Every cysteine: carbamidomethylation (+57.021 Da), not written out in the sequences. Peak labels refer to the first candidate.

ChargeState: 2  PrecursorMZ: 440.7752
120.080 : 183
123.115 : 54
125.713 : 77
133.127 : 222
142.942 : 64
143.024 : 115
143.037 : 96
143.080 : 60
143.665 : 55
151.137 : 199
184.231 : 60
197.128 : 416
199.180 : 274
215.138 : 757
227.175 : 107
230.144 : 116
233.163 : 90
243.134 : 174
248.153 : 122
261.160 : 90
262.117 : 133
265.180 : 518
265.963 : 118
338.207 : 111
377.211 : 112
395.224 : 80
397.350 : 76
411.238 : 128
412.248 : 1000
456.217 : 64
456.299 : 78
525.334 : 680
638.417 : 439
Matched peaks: 120.080 -> imm. F, 133.127 -> y1-H2O, 151.137 -> y1, 199.180 -> internal LL-CO, 215.138 -> a2, 227.175 -> internal LL, 233.163 -> internal IF-CO, 243.134 -> b2, 248.153 -> y2-NH3, 261.160 -> internal IF, 262.117 -> internal FN, 265.180 -> y2, 338.207 -> b3-H2O, 395.224 -> y3-NH3, 412.248 -> y3, 525.334 -> y4, 638.417 -> y5
Proposed sequence: ELLIFNK(+4.03)
Estimated probability: 0.99
PTMs: a SILAC label on K7
Formula: C42H65[2H]4N9O11
Precursor mass error: -1.0 ppm
Matched intensity: 75%
Protein match: Poly [ADP-ribose] polymerase 1 (PARP1, P09874)
Location: 263-269
Precursor neutral mass: 879.536 Da

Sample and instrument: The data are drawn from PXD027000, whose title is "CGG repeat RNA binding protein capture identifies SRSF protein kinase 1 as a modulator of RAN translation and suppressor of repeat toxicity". The origin of the sample is Homo sapiens. Triplex SILAC HEK293T, PP7-tagged RNA baits captured with PCP-3xFLAG on M2 FLAG beads; on-bead DTT reduction and trypsin digestion; 50 cm PepMap C18 nano-LC, 180 min gradient; Orbitrap Fusion. Recorded for this sample: strain: HEK293T; material: cells; extract: FLAG pull-down of PP7-tagged RNA. The digesting enzyme was trypsin. Spectra were acquired by HCD fragmentation; the instrument was Orbitrap Fusion.